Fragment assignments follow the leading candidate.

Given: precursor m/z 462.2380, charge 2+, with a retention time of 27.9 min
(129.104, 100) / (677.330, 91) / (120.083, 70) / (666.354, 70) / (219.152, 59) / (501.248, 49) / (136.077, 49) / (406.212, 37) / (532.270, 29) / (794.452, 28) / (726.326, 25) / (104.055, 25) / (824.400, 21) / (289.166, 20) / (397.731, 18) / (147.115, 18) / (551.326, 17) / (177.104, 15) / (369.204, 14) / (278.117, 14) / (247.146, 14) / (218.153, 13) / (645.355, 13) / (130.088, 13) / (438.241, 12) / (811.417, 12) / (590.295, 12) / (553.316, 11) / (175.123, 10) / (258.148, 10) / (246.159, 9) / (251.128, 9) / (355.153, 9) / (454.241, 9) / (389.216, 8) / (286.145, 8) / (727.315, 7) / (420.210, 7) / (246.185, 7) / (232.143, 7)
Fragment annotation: [(677.330, "y6"), (120.083, "imm. F"), (219.152, "a2"), (824.400, "y7"), (247.146, "b2"), (590.295, "y5"), (175.123, "y1"), (246.159, "y2")]
Proposed sequence: VFSTNEAR
How sure: very strong
Modified residues: none; Calculated mass: 922.4508 Da; Error: +11.5 ppm; Bonds covered: 5 of 7; Observed mass: 922.461 Da
Looks chimeric with: GGYLYHGR (2+, m/z 461.74): y2 232.143, b3 278.117, y3 369.204, y4 532.270, y5 645.355

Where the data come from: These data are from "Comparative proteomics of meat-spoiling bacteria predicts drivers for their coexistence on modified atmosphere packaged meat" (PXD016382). Conditions of this sample: material: bacterial cells; medium: meat simulation medium; time: exponential growth phase. Digested with trypsin. Precursors were fragmented using HCD; instrument: Q Exactive HF-X.